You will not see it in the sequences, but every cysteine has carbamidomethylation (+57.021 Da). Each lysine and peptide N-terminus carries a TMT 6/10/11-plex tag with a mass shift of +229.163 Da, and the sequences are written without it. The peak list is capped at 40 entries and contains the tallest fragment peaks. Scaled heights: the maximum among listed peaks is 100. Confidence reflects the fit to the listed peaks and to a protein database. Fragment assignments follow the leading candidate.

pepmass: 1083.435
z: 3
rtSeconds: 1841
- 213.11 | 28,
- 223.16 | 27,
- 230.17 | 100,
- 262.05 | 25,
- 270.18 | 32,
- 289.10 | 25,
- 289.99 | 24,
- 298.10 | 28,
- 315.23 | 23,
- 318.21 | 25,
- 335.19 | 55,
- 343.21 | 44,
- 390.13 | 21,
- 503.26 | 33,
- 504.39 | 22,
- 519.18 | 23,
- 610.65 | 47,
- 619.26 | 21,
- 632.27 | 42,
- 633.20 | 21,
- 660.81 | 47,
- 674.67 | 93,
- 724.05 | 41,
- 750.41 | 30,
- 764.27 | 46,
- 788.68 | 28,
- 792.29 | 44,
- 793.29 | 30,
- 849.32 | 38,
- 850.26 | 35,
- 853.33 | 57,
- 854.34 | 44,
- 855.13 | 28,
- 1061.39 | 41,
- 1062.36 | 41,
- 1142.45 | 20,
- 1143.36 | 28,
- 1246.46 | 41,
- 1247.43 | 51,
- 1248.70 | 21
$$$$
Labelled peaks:
* 335.19 = y2
* 853.33 = y6
* 1142.45 = y8
* 343.21 = b1
* 503.26 = b2
* 632.27 = b3
* 792.29 = b4
* 849.32 = b5
* 1061.39 = b7
* 1246.46 = b9
* 1247.43 = b20^2+
* 315.23 = a1
* 1143.36 = y19-NH3^2+ or y19-H2O^2+
* 633.20 = b3 isotope
Sequence: LCECGPDGQVTCQEGADCEPYEECR (0.90)
Mods: only the fixed ones | Chemical formula: C125[13C]4H199N36[15N]O51S5 | Intensity explained: 37% | Backbone bonds with an ion: 11 of 24 | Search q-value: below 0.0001 | Protein: Mucin-2 (Fcgbp, E9Q9C6) | Organism: Mus musculus | Observed mass: 3247.283 Da | Residues the ladder does not order: P6-D7, G8-Q9, V10-D17, C18-E19, Y21-E23, C24-R25

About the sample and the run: Origin (species): Mus musculus. The enzyme used for digestion was trypsin. Source instrument: Orbitrap Eclipse. Fragment m/z values are accurate only to about 0.5.